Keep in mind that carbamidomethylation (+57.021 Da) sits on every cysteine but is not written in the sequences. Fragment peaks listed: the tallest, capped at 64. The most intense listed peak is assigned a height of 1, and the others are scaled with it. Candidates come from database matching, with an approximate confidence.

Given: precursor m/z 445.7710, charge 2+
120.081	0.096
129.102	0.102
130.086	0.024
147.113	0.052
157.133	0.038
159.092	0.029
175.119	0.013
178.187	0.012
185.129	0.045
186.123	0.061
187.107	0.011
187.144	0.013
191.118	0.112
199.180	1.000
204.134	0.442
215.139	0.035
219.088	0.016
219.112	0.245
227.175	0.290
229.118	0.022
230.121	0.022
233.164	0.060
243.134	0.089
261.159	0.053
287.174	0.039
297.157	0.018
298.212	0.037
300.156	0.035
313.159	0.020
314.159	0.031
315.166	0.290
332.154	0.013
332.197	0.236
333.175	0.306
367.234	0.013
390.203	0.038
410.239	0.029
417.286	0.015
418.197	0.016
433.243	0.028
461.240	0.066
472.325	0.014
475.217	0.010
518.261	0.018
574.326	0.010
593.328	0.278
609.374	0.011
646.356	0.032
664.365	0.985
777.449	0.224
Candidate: LLAFLEGK (0.99)
Elemental formula: C43H71N9O11
Precursor error: +0.2 ppm
Share of listed intensity explained: 93%
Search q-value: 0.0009
Neutral mass: 889.527 Da
Residues whose order the peaks leave open: F4-L5
Peak labels: [(120.081, "immonium F"), (129.102, "y1-H2O"), (130.086, "y1-NH3"), (147.113, "y1"), (157.133, "internal LA-CO"), (185.129, "internal LA"), (186.123, "y2-H2O"), (187.107, "y2-NH3"), (191.118, "internal AF-CO"), (199.180, "a2"), (204.134, "y2"), (215.139, "internal LE-CO"), (219.112, "internal AF"), (227.175, "b2"), (233.164, "internal FL-CO"), (243.134, "internal LE"), (261.159, "internal FL"), (298.212, "b3"), (300.156, "internal LEG"), (315.166, "y3-H2O"), (332.197, "internal LAF"), (333.175, "y3"), (390.203, "internal FLE"), (461.240, "internal AFLE"), (593.328, "y5"), (646.356, "y6-H2O"), (664.365, "y6"), (777.449, "y7")]

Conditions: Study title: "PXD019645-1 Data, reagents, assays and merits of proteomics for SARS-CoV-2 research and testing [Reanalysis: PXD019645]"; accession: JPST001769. The data also served to build spectral libraries for DIA and PRM assays of SARS-CoV-2 proteins. Protein digestion was performed with trypsin. Mass spectrometer: Orbitrap Fusion Lumos.